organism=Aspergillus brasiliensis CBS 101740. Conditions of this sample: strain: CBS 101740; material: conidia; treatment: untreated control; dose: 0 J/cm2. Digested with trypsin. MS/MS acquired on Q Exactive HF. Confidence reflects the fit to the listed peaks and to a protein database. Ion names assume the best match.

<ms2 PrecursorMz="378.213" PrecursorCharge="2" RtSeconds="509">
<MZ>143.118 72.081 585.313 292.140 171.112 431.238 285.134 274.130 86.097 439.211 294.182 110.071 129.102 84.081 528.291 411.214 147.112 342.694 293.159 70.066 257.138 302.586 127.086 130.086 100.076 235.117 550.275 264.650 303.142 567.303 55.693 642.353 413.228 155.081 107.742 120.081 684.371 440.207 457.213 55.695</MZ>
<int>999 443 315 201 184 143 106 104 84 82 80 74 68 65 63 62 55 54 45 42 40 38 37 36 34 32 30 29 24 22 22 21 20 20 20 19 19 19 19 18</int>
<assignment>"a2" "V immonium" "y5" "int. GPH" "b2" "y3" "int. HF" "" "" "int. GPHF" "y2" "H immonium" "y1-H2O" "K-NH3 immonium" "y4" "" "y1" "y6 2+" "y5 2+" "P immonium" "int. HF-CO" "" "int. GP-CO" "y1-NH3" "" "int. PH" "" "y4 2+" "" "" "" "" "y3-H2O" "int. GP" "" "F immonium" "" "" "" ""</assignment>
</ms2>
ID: AVGPHFK
Probability: 99%
Alternative assignments: none found
Modifications: none | Monoisotopic mass: 754.4126 Da | Matched intensity: 86% | Bond coverage: 6 of 6 | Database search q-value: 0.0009 | Precursor neutral mass: 754.411 Da